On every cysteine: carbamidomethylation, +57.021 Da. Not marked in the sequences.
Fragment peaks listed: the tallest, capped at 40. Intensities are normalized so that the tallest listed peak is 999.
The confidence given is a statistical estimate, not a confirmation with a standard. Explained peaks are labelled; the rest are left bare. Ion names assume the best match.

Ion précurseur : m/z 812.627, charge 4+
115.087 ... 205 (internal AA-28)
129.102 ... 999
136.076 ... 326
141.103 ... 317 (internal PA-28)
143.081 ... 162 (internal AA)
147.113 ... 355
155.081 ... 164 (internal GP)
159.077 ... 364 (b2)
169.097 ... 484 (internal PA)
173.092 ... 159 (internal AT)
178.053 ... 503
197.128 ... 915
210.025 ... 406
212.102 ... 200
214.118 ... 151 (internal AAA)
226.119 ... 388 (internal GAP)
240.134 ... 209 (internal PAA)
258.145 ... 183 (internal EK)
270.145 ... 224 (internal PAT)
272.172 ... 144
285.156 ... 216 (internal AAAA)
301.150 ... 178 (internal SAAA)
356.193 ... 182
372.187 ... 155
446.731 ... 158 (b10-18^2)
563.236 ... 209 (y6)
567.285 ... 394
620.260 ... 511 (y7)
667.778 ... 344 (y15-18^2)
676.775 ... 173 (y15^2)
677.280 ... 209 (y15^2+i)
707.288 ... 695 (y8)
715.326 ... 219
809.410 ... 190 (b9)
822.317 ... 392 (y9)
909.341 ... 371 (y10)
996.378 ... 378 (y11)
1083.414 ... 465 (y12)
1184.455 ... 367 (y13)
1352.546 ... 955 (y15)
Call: SAEKGPPAATATSAAAAAAATGAPATSSSDSGGGGGCR
How sure: 90%
Modifications: only the fixed ones
Calculated mass: 3246.4807 Da
Explained intensity: 65%
Cleavages seen: 11 of 37
Protein match: Homeobox protein Hox-A11 (HOXA11, P31270)
Residues: 164-201

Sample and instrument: Organism(s): Homo sapiens. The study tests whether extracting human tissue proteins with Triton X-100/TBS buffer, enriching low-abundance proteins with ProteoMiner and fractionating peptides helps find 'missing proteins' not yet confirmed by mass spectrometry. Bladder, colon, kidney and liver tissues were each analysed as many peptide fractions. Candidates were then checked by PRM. Experimental condition: material: colon tissue; method: LC-MS/MS, Q Exactive HF. The protease here was trypsin. Fragmentation was done with HCD.